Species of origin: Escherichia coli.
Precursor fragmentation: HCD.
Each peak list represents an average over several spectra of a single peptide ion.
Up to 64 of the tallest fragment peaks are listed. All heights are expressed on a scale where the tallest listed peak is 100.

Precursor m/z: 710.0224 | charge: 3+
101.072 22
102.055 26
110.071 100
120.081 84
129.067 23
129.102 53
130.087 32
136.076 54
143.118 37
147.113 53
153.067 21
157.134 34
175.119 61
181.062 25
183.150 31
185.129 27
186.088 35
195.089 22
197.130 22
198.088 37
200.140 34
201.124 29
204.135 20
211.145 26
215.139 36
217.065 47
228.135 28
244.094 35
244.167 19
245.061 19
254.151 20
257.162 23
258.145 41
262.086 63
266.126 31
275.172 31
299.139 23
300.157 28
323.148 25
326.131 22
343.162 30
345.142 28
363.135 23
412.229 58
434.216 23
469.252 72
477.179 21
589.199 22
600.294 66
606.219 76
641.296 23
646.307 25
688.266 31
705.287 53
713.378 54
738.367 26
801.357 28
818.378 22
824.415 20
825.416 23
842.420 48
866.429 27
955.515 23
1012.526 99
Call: M[Oxidation]NTNEVLANIGLELMGHQK
Confidence: 0.99
Alternative assignments: nothing close
Mods: oxidation on M1; Chemical formula: C89H150N26O30S2; Bonds covered: 15 of 18; Protein match: Aspartate ammonia-lyase (aspA, P0AC38); Protein positions: 108-126; Taxon: Escherichia coli; Order not fixed by the main ion series: M1-N2, A8-I10
Interpreted peaks: [(147.11, "y1"), (275.17, "y2"), (412.23, "y3"), (469.25, "y4"), (600.29, "y5"), (713.38, "y6"), (842.42, "y7"), (955.52, "y8"), (1012.53, "y9"), (262.09, "b2"), (363.14, "b3"), (477.18, "b4"), (606.22, "b5"), (705.29, "b6"), (818.38, "b7"), (129.10, "y1-18"), (130.09, "y1-17"), (257.16, "y2-18"), (258.15, "y2-17"), (824.42, "y7-18"), (198.09, "b2-64"), (245.06, "b2-17"), (299.14, "b3-64"), (589.20, "b5-17"), (641.30, "b6-64"), (688.27, "b6-17"), (825.42, "b8-64"), (157.13, "int. LA-28"), (185.13, "int. LA"), (186.09, "int. AN"), (195.09, "int. GH"), (200.14, "int. NI-28"), (228.14, "int. NI"), (244.09, "int. NE"), (266.13, "int. HQ"), (300.16, "int. GLE"), (323.15, "int. GHQ"), (326.13, "int. MGH"), (343.16, "int. NEV"), (345.14, "int. TNE"), (101.07, "immonium Q"), (102.06, "immonium E"), (110.07, "immonium H")]